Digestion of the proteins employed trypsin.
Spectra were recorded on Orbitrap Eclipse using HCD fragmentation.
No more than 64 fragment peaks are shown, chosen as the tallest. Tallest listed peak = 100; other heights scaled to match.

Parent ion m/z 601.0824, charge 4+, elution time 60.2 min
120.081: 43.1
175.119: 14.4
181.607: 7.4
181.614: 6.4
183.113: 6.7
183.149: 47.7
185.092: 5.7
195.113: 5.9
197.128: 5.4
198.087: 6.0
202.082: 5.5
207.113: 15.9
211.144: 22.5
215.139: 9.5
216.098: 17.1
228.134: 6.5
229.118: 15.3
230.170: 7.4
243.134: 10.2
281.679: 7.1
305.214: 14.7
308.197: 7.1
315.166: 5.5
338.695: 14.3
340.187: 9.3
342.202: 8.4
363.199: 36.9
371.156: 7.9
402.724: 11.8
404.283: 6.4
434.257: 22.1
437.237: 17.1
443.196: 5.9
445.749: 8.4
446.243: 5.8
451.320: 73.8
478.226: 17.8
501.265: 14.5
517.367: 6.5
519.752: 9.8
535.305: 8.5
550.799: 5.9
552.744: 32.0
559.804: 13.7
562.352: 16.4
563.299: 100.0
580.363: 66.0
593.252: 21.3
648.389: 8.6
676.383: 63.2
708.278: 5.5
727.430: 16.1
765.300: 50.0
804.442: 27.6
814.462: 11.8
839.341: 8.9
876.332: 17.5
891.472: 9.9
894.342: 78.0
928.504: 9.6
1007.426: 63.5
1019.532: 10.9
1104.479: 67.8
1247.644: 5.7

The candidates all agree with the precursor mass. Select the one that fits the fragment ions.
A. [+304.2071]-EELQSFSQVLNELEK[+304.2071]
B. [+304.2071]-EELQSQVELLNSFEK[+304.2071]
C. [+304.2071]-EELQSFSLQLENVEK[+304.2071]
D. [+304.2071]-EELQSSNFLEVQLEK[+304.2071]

(B)

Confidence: 0.99
Peaks accounted for: 451.320 y1+, 580.363 y2+, 727.430 y3+, 814.462 y4+, 928.504 y5+, 434.257 b1+, 563.299 b2+, 676.383 b3+, 804.442 b4+, 891.472 b5+, 1019.532 b6+, 1247.644 b8+, 562.352 y2-H2O+, 281.679 y2-H2O++, 535.305 a2+, 648.389 a3+, 315.166 int SQV, 342.202 int VEL, 120.081 imm F, 305.214 intact tag